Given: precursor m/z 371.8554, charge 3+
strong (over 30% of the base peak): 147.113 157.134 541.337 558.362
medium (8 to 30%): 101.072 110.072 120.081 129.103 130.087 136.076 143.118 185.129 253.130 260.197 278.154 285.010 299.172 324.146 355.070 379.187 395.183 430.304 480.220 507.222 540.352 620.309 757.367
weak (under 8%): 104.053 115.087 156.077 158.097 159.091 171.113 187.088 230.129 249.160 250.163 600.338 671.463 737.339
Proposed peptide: VAWHINDMK 99%
PTMs: none; Monoisotopic mass: 1112.5437 Da; Cleavages seen: 6 of 8; Observed mass: 1112.544 Da
Annotated peaks: 104.05 [Imm-M], 110.07 [Imm-H], 129.10 [y_1-H2O], 130.09 [y_1-NH3], 143.12 [a_2], 147.11 [y_1], 159.09 [Imm-W], 171.11 [b_2], 278.15 [y_2], 379.19 [y_6^2], 395.18 [internal-AWH], 480.22 [internal-HIND], 507.22 [y_4], 620.31 [y_5], 757.37 [y_6]

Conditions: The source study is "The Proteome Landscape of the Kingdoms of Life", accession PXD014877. Automated in-StageTip (PreOmics iST) lysis, reduction and alkylation at 95 °C, trypsin/LysC digestion; eukaryotic peptides fractionated into 8 high-pH reversed-phase fractions; nanoLC on uPAC micropillar columns, label-free DDA on Q Exactive HF-X. Experimental condition: organism: Gallus gallus; fraction: high-pH fraction 7. Cleaved with trypsin. Dissociation method: HCD.